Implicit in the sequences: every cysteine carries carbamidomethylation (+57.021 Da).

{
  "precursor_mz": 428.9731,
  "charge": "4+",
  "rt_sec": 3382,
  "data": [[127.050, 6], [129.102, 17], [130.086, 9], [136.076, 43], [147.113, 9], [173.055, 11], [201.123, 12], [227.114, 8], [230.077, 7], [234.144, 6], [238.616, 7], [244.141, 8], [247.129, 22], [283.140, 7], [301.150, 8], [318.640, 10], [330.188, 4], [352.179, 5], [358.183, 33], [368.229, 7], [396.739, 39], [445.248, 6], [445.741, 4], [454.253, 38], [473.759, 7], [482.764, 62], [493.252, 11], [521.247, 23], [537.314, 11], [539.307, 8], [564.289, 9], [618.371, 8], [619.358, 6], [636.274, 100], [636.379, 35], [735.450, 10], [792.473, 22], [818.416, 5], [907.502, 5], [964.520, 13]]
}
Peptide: SRNYDLGN(+0.98)GVVRFSK (0.99)
Modified residues: deamidation on N8
Theoretical neutral mass: 1711.8642 Da
Precursor error: -0.5 ppm
Explained intensity: 88%
Cleavages seen: 12 of 14
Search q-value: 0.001
Source protein: Large ribosomal subunit protein eL6 (LOC113503104, A0A7E5WJ27)
Location: 28-42
Order taken from the database: S1-R2, R12-F13
Fragment annotation: 129.102: y1-H2O; 130.086: y1-NH3; 136.076: immonium Y; 147.113: y1; 173.055: int. GN(+0.98); 227.114: b2-NH3; 230.077: int. GN(+0.98)G; 234.144: y2; 244.141: b2; 318.640: b5++; 330.188: a3; 358.183: b3; 368.229: y6++; 396.739: y7++; 445.248: y8-H2O++; 445.741: y8-NH3++; 454.253: y8++; 473.759: y9-H2O++; 482.764: y9++; 493.252: a4; 521.247: b4; 537.314: y4; 539.307: y10++; 618.371: y5-H2O; 619.358: y5-NH3; 636.274: b5; 636.379: y5; 735.450: y6; 792.473: y7; 907.502: y8; 964.520: y9

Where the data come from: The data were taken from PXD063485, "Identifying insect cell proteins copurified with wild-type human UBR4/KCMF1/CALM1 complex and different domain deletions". Species sampled: Trichoplusia ni. Digestion was done with trypsin. Which instrument and fragmentation? Orbitrap Exploris 480 and HCD.